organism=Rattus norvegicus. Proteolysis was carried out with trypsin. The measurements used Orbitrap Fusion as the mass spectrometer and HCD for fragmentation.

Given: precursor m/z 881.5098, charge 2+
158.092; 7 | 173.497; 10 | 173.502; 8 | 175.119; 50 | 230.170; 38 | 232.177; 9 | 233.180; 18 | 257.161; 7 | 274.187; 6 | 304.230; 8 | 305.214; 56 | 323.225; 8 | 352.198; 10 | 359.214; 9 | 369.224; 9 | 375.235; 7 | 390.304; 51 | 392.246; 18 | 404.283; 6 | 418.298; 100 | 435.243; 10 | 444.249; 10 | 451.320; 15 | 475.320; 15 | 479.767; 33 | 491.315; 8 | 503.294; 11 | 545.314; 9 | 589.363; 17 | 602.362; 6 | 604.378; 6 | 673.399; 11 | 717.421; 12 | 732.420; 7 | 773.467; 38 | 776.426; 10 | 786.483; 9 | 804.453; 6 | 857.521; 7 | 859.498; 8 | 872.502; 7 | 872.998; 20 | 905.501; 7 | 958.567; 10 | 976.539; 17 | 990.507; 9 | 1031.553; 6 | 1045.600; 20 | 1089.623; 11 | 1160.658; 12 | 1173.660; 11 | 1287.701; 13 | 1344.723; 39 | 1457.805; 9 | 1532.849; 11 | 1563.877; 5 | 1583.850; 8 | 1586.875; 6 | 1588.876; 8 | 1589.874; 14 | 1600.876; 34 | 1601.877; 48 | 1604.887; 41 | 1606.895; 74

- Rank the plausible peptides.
  * [TMTpro]-LGNQSTALAVQTVR, probability 0.99

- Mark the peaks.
  418.298 (b1), 305.214 (cleaved tag), 390.304 (a1), 175.119 (y1), 1344.723 (y13), 872.998 (prec-NH3(2+)), 1045.600 (y10), 589.363 (b3), 976.539 (b7), 475.320 (b2), 1287.701 (y12), 1160.658 (b9), 717.421 (b4), 673.399 (y6), 1173.660 (y11), 503.294 (y4), 1089.623 (b8), 958.567 (y9), 786.483 (y7), 857.521 (y8), 257.161 (y2-NH3), 375.235 (y3), 872.502 (prec-H2O(2+)), 158.092 (y1-NH3), 905.501 (b6), 602.362 (y5), 274.187 (y2), 804.453 (b5)

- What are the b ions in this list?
  b1, b2, b3, b4, b5, b6, b7, b8 and b9.

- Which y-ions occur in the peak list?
  y1, y2, y3, y4, y5, y6, y7, y8, y9, y10, y11, y12 and y13.